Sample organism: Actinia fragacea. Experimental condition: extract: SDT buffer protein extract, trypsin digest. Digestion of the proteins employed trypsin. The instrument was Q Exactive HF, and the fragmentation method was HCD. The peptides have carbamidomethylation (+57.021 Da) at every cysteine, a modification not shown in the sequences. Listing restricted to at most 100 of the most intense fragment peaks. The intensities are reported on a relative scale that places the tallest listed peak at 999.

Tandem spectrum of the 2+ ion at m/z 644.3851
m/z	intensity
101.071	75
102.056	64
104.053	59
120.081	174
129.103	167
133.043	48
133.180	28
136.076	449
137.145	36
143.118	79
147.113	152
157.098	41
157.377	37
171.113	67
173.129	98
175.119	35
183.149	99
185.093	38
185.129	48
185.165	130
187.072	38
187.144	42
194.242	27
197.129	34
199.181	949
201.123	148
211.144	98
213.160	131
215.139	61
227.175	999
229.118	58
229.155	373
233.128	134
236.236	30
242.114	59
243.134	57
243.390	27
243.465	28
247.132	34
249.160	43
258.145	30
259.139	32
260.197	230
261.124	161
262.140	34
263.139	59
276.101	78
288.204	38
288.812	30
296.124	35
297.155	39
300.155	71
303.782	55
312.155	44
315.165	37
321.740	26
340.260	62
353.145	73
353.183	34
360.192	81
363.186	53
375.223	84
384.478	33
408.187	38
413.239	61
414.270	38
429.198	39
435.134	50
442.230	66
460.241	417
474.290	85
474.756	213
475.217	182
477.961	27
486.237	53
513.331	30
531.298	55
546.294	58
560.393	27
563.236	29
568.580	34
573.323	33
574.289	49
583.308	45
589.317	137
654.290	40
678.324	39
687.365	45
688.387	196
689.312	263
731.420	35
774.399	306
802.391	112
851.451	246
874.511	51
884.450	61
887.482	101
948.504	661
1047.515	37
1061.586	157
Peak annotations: y1 +K (147.113), y2 +L (260.197), y3 +D (375.223), y4 +V (474.290), y5 +D (589.317), y6 +V (688.387), y7 +Y (851.451), y8 +P (948.504), y8^2+ (474.756), y9 +L (1061.586), y9^2+ (531.298), b2 +LI (227.175), b3 +L (340.260), y1-H2O (129.103), a2 (199.181), int. LP-CO (183.149), int. DL-CO (201.123), int. LP (211.144), int. DL (229.118), int. PY-CO (233.128), int. PY (261.124), int. YV (263.139), int. PYV (360.192), int. VDVD (429.198), int. PYVD (475.217), int. PYVDV (574.289), int. PYVDVD (689.312), imm Y (136.076)
Rank 1: LILPYVDVDLK, very strong
Theoretical neutral mass: 1286.7486 Da
Mass error: +5.5 ppm
Bonds covered: 9 of 10
From protein: Isocitrate dehydrogenase [NADP] (LOC116307767, A0A6P8J1Y7)
Position in protein: 29-39
Order taken from the database: none